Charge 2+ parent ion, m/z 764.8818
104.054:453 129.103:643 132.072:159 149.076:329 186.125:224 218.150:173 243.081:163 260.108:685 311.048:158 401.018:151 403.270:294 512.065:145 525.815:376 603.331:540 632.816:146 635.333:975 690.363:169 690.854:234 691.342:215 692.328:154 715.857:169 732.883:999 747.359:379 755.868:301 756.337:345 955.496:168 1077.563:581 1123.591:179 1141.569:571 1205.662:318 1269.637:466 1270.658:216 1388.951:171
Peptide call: MQKGEM(+15.99)LYEGKAK
Confidence in the match: 0.90
Also possible: n/a
PTMs: oxidation on M6
Theoretical neutral mass: 1527.7425 Da
Share of listed intensity explained: 67%
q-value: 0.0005
Stretches of unproven order: M1-Q2, G4-E5, M6-E9, G10-K11, A12-K13
Explained peaks: 104.054 imm(M) | 129.103 y1-H2O | 186.125 int. KG | 218.150 y2 | 243.081 b2-NH3 | 260.108 b2 | 403.270 y4 | 603.331 y11-CH4SO++ | 635.333 y11++ | 690.363 y12-H2O++ | 690.854 y12-NH3++ | 732.883 p-CH4SO++ | 755.868 p-H2O++ | 955.496 y8 | 1077.563 y10-CH4SO | 1141.569 y10 | 1205.662 y11-CH4SO

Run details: Species sampled: Desulfofundulus sp. TPOSR. The sample: strain: TPOSR (DSM 110707); genome: GCF_011393055.1; material: cells; treatment: lactate (20 mM) as electron donor; time: mid-exponential phase. Enzyme used for proteolysis: trypsin. The instrument in this experiment was Orbitrap Exploris 480; ions were fragmented by HCD.